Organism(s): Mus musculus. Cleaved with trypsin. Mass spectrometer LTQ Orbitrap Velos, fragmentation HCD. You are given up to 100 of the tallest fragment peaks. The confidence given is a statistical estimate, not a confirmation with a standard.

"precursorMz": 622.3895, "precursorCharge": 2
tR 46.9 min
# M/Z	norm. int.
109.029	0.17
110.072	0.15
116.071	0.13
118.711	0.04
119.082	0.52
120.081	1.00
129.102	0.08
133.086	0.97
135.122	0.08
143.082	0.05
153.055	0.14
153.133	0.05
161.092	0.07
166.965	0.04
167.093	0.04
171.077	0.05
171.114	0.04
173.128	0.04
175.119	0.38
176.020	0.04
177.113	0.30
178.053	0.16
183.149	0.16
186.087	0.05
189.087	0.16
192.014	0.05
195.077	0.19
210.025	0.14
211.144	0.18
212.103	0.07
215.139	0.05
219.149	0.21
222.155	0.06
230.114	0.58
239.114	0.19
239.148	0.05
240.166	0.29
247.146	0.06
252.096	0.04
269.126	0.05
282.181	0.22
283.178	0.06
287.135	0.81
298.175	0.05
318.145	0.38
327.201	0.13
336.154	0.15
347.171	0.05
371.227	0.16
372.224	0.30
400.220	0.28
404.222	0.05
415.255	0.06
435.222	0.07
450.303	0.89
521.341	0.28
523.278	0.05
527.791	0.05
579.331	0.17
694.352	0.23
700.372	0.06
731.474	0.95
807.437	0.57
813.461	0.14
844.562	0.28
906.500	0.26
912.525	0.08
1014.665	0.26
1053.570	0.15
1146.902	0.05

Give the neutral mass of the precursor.
A neutral mass of 1242.764 Da follows from (m/z − 1.00728) × 2.

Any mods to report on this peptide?
Yep: a heavy SILAC label on K12.

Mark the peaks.
mz,ion
135.12,y1-H2O
153.13,y1
212.10,b2-H2O
222.16,y2-H2O
230.11,b2
240.17,y2
269.13,b3-H2O
282.18,internal PLA
287.14,b3
298.18,internal PIS
372.22,a4
400.22,b4
450.30,y4
521.34,y5
731.47,y7
844.56,y8
1014.67,y10

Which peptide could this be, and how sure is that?
TQGIIPLAPISK(+6.02)
Reliability: very strong
Could also be: none found

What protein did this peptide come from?
Integrator complex subunit 13 (IntS13, Q8QZV7), residues 38 to 49.

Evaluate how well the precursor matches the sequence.
A theoretical m/z of 622.3894 puts the error at +0.1 ppm.

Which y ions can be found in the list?
y1, y2, y4, y5, y7, y8 and y10.

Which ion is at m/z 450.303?
Peak m/z 450.303 -> y4: the last 4 residues (PISK), charge 1+.